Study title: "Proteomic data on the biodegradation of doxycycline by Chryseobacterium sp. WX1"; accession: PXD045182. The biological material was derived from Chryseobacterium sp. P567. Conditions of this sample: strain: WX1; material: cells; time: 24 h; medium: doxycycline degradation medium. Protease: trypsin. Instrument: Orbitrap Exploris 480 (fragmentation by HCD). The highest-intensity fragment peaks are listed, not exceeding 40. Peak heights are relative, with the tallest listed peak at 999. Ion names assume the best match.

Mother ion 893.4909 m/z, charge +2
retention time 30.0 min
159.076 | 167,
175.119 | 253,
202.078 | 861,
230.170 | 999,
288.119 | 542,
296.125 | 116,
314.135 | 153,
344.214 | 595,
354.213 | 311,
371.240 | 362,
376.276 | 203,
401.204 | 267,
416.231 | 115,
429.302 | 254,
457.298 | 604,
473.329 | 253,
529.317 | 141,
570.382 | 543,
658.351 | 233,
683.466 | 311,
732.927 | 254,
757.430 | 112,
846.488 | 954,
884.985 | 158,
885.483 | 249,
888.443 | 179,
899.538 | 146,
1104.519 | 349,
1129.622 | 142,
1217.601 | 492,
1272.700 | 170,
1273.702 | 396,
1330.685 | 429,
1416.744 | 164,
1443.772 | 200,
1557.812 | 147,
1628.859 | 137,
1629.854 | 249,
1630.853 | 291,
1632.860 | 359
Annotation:
y1 +K(tmt) 376.276
y6 846.488
y10 1272.700
b2 +TG 159.076
b3 +E 288.119
b4 +I 401.204
prec-17(2+) 884.985
tag ion 230.170
prec-17(2+) iso1 885.483
Best match: TGEILPDTIPNTTGK(tmt) (prob. 0.70) / anything else (prob. 0.30)